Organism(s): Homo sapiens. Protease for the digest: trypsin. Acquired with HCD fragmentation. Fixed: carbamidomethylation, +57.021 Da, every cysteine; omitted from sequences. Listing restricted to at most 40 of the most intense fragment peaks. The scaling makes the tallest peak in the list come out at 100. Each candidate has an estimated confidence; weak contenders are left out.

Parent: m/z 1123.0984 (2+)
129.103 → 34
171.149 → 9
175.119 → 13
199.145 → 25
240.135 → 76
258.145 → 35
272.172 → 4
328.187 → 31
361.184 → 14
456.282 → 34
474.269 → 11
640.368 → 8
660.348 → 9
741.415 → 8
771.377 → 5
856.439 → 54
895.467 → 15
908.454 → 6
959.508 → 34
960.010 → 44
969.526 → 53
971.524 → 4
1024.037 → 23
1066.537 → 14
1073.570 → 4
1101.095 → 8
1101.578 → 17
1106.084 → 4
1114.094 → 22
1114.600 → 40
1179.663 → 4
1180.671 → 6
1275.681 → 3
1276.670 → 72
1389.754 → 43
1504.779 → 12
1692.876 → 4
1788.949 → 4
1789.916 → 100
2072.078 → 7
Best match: VVEKPSTDLPLGTTFWLGQ(deam)R, 99%
PTMs: deamidation on Q19; Precursor error: +1.4 ppm; Observed mass: 2244.182 Da
Ion assignments: 175.119: y1 | 361.184: y3 | 474.269: y4 | 660.348: y5 | 1066.537: y9 | 1276.670: y11 | 1389.754: y12 | 1504.779: y13 | 1692.876: y15 | 1789.916: y16 | 895.467: y16++ | 959.508: y17++ | 1024.037: y18++ | 1073.570: y19++ | 199.145: b2 | 328.187: b3 | 456.282: b4 | 640.368: b6 | 741.415: b7 | 856.439: b8 | 969.526: b9 | 1179.663: b11 | 971.524: b18++ | 171.149: a2 | 1114.094: precursor-H2O++ | 240.135: internal EK-H2O | 258.145: internal EK | 960.010: y17++ 13C | 1114.600: precursor-H2O++ 13C